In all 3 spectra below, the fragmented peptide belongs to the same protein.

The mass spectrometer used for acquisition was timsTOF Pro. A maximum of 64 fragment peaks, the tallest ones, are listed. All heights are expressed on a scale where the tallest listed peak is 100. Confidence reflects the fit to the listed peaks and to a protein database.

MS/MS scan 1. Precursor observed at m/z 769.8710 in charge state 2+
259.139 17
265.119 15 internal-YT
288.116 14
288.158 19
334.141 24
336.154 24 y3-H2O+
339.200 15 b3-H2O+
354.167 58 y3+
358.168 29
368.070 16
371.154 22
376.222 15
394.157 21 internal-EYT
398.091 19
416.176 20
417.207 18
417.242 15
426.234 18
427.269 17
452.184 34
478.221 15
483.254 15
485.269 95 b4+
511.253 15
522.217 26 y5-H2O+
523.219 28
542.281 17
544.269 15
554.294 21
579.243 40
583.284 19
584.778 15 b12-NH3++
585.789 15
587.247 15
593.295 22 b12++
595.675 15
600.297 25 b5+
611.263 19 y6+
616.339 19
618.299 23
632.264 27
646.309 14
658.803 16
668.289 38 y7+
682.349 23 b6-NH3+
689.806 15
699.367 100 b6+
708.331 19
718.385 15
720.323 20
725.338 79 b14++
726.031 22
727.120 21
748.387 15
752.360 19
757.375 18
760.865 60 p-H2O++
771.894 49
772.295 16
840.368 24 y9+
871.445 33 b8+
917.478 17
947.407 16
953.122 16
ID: DKIQDVATGAGEYTA
Match confidence: 99%

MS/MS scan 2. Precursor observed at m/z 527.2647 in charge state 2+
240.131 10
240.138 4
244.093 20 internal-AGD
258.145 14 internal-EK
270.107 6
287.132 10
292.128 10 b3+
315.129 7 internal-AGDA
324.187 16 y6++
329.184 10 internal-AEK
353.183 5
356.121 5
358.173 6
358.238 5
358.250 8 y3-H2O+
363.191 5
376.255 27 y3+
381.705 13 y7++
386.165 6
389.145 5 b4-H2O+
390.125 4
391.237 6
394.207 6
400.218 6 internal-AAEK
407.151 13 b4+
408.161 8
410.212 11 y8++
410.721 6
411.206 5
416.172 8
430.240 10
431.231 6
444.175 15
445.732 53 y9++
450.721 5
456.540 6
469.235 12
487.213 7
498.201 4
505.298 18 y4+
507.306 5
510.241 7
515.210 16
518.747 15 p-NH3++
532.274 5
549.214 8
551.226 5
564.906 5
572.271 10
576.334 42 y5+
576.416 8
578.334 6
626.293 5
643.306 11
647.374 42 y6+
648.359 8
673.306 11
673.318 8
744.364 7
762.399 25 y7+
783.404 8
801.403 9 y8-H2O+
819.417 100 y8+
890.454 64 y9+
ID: YAGDAAEKTK
Match confidence: 99%

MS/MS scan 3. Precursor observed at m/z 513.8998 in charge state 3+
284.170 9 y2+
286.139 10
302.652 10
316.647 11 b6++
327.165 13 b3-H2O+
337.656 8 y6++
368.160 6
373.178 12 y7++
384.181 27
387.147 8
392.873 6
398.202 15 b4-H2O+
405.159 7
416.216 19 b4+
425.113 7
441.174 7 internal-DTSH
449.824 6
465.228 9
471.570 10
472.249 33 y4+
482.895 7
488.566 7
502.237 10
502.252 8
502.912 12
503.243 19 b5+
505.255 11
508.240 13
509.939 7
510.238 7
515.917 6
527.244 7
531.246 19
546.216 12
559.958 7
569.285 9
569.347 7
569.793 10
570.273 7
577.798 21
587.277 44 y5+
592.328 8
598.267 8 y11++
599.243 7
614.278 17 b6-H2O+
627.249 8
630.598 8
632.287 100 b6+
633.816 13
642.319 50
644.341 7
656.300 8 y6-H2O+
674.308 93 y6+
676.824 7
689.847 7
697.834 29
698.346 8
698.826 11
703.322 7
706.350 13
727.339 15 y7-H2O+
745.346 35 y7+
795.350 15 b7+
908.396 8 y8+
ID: TDKASEYASDTSHK
Match confidence: 99%

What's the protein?
Embryonic protein DC-8-like (LOC101509550, A0A1S2YPX2, Cicer arietinum).

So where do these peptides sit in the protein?
TDKASEYASDTSHK (90-103), YAGDAAEKTK (235-244), DKIQDVATGAGEYTA (372-386).

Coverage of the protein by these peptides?
They cover 9% of the protein, 39 of its 424 residues.